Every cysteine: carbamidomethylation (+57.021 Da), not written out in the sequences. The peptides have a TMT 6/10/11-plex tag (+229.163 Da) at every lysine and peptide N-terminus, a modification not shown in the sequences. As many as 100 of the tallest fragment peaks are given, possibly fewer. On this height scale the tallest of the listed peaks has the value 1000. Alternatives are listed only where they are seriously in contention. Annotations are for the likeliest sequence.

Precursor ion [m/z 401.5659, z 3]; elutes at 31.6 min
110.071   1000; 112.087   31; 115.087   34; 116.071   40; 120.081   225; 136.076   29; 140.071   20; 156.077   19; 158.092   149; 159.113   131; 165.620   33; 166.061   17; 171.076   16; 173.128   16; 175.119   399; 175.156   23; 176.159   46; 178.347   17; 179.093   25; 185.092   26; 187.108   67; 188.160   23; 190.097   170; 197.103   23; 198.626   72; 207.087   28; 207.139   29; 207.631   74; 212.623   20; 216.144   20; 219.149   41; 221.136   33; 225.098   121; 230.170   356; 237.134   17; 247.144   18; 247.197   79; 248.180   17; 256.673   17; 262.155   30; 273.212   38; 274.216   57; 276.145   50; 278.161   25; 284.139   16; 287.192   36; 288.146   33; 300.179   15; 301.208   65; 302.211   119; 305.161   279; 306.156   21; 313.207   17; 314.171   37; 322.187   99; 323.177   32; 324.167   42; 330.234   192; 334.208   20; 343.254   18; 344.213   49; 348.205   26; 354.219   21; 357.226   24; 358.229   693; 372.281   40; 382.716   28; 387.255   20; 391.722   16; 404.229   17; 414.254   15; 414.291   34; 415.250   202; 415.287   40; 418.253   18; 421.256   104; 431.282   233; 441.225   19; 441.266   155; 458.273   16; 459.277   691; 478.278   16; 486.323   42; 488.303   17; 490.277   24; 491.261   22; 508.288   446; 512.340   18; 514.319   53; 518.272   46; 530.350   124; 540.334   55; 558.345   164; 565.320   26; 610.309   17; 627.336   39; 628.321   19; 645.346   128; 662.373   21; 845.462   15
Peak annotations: 110.07 = imm. H, 112.09 = imm. R-NH3, 120.08 = imm. F, 158.09 = y1-NH3, 159.11 = internal SV-CO, 175.12 = y1, 187.11 = internal SV, 197.10 = internal HS-CO, 207.09 = internal HS-H2O, 219.15 = internal VF-CO, 225.10 = internal HS, 230.17 = whole tag, 237.13 = internal VH, 247.14 = internal VF, 305.16 = y2-NH3, 306.16 = internal VHS-H2O, 314.17 = y5-H2O++, 322.19 = y2, 323.18 = y5++, 324.17 = internal VHS, 330.23 = a1, 348.21 = b4++, 358.23 = b1, 382.72 = b5-H2O++, 391.72 = b5++, 404.23 = y3-NH3, 421.26 = y3, 431.28 = a2, 441.27 = b2-H2O, 459.28 = b2, 490.28 = y4-H2O, 491.26 = y4-NH3, 508.29 = y4, 530.35 = a3, 540.33 = b3-H2O, 558.35 = b3, 627.34 = y5-H2O, 628.32 = y5-NH3, 645.35 = y5, 845.46 = y7
Interpretation: QTVHSVFR
Assignment confidence: 99%
PTMs: only the fixed ones
Molecular formula: C51[13C]4H88N15[15N]O14
Share of listed intensity explained: 74%
Backbone bonds with an ion: 7 of 7
From protein: ATP-binding cassette sub-family D member 3 (ABCD3, P28288)
Protein positions: 290-297
Stretches of unproven order: none

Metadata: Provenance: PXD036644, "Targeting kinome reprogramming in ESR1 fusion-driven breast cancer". Species listed for the study: Homo sapiens and Mus musculus. Conditions of this sample: material: patient-derived xenograft tumor; clinical group: ER-positive breast cancer; fraction: 04. Digestion enzyme: trypsin. Data were collected with HCD fragmentation on LTQ Orbitrap.